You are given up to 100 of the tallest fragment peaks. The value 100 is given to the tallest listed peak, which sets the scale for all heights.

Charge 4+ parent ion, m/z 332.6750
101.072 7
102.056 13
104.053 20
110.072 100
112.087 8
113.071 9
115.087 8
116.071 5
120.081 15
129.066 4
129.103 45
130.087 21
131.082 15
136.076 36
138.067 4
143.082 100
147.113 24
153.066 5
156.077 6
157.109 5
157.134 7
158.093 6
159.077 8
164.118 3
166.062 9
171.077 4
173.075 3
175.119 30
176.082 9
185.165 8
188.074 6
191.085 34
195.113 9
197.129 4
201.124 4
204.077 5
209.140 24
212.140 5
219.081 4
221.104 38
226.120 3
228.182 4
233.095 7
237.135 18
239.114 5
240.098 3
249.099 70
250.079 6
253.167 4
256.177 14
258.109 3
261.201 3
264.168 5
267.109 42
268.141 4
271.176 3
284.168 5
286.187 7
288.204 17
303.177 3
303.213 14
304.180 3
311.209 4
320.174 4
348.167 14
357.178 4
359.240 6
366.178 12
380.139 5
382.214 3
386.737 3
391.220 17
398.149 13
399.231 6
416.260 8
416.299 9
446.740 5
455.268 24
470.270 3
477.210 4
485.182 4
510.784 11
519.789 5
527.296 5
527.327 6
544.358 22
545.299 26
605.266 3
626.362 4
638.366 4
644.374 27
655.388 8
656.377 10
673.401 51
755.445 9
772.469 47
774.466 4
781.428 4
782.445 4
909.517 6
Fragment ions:
* 147.113 = y1 +K
* 303.213 = y2 +R
* 416.299 = y3 +I
* 544.358 = y4 +Q
* 673.401 = y5 +E
* 772.469 = y6 +V
* 386.737 = y6^2
* 455.268 = y7^2 +H
* 519.789 = y8^2 +E
* 159.077 = b2 +AS
* 129.103 = y1-18
* 130.087 = y1-17
* 286.187 = y2-17
* 527.327 = y4-17
* 264.168 = y4-17^2
* 655.388 = y5-18
* 656.377 = y5-17
* 755.445 = y6-17
* 510.784 = y8-18^2
* 131.082 = a2
* 348.167 = internal-EHV-18
* 357.178 = internal-VEQ
* 366.178 = internal-EHV
* 380.139 = internal-MEH-18
* 398.149 = internal-MEH
* 485.182 = internal-SMEH
* 527.296 = internal-EQIR
* 101.072 = imm(Q)
* 102.056 = imm(E)
* 104.053 = imm(M)
* 110.072 = imm(H)
* 112.087 = imm(R-17)
Assignment: ASMEHVEQIRK [very high]
Modified residues: none; Chemical formula: C55H94N18O18S; Calculated mass: 1326.6714 Da; Precursor error: -0.4 ppm; Bonds covered: 9 of 10; Protein match: inositol-3-phosphate synthase (inl, Q1K6Y9); Protein positions: 221-231; Measured neutral mass: 1326.671 Da

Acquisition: Organism: Neurospora crassa. Sample details: strain: FGSC 2489; genotype: wild type; medium: Vogel's salts, pre-grown on 2% sucrose; treatment: D-galacturonic acid + L-rhamnose; dose: 1 mM each; time: 2 minute. The proteins underwent trypsin digestion. Spectrometer: Q Exactive.